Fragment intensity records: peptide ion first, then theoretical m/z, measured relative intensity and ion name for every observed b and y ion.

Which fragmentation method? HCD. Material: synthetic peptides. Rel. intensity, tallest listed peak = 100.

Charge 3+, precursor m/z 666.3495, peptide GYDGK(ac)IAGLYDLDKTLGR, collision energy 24
221.092 15 b2
336.119 10 b3
393.140 1 b4
446.272 1 y4
459.256 1 y8^2
540.788 5 y9^2
563.246 10 b5
574.367 1 y5
597.330 3 y10^2
625.841 42 y11^2
661.359 100 y12^2
676.330 8 b6
689.394 1 y6
717.901 99 y13^2
747.367 3 b7
802.478 2 y7
802.954 20 y14^2
831.465 56 y15^2
888.978 99 y16^2
917.473 3 b9
1080.568 5 y9
1250.674 4 y11
1321.711 3 y12

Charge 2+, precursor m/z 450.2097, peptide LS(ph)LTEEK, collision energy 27
147.113 28 y1
276.155 77 y2
281.090 31 b2
310.169 3 y5^2
405.198 24 y3
506.246 100 y4
619.330 82 y5
786.328 87 y6

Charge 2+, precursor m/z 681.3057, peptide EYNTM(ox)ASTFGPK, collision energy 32
147.113 4 y1
244.166 25 y2
293.113 16 b2
301.187 43 y3
407.156 7 b3
427.707 2 y8^2
448.255 26 y4
478.231 7 y9^2
508.204 2 b4
549.303 21 y5
636.335 56 y6
707.372 100 y7
854.408 35 y8
955.455 23 y9
1069.498 18 y10

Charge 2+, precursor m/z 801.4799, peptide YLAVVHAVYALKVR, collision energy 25
175.119 10 y1
274.187 5 y2
277.155 19 b2
348.192 46 b3
402.282 8 y3
447.260 48 b4
515.366 5 y4
528.819 38 y9^2
546.329 24 b5
578.353 36 y10^2
586.404 10 y5
627.888 30 y11^2
663.406 60 y12^2
683.388 30 b6
719.948 11 y13^2
749.467 27 y6
754.425 24 b7
848.535 36 y7
853.493 14 b8
919.572 58 y8
1016.556 5 b9
1056.631 100 y9
1087.594 4 b10
1155.700 47 y10
1200.678 4 b11
1254.768 7 y11
1325.805 12 y12
1328.772 2 b12
1427.841 4 b13

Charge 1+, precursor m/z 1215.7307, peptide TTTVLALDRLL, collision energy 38
203.103 13 b2
245.186 4 y2
304.150 20 b3
401.287 100 y3
403.219 28 b4
516.314 20 y4
587.340 9 b6
629.398 7 y5
700.435 13 y6
813.519 6 y7
912.588 4 y8
971.552 26 b9

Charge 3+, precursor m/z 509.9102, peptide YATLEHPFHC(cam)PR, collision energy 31
175.119 4 y1
235.108 18 b2
272.172 9 y2
285.134 5 y4^2
336.155 3 b3
407.195 22 y6^2
432.202 10 y3
475.724 28 y7^2
540.246 10 y8^2
569.261 14 y4
596.788 15 y9^2
647.311 57 y10^2
682.830 37 y11^2
716.330 11 y5
813.382 100 y6
950.441 11 y7
1079.484 5 y8

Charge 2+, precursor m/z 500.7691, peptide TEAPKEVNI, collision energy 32
132.102 16 y1
231.098 100 b2
246.145 9 y2
302.135 15 b3
350.205 3 y6^2
527.282 2 b5
602.351 7 y5
656.325 9 b6
699.404 41 y6
755.393 13 b7
770.441 41 y7
869.436 11 b8
899.483 2 y8